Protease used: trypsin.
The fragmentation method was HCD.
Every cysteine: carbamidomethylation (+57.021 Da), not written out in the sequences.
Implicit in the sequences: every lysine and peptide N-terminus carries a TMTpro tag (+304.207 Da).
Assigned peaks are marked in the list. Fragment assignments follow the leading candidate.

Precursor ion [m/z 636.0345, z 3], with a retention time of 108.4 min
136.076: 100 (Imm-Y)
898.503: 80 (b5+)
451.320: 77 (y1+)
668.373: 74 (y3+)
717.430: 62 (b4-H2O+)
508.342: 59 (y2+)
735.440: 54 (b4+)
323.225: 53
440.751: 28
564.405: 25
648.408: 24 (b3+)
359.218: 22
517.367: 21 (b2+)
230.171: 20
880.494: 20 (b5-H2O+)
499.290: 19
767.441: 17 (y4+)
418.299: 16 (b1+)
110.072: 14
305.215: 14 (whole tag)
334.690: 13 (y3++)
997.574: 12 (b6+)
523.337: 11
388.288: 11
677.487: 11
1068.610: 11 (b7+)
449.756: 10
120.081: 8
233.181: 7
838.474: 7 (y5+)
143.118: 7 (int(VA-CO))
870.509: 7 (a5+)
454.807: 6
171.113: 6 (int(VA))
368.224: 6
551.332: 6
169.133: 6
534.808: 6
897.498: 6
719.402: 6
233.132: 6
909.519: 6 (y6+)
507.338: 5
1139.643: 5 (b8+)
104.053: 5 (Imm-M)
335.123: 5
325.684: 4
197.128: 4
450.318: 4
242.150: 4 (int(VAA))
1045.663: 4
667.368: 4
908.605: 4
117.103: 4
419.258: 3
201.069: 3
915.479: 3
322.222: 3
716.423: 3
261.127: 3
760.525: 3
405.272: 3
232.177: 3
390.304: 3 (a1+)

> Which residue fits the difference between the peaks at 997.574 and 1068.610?
Observed 71.036, residue mass 71.037, matched to alanine (A).

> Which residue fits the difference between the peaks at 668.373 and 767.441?
A gap of 99.068 fits valine (V), residue mass 99.068.

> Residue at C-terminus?
K, lysine.

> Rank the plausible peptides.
{"LVMSYVAAVCGK": "99%"}

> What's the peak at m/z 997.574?
Ion: b6+. m/z: 997.574. Corresponds to the first 6 residues (LVMSYV), charge 1+.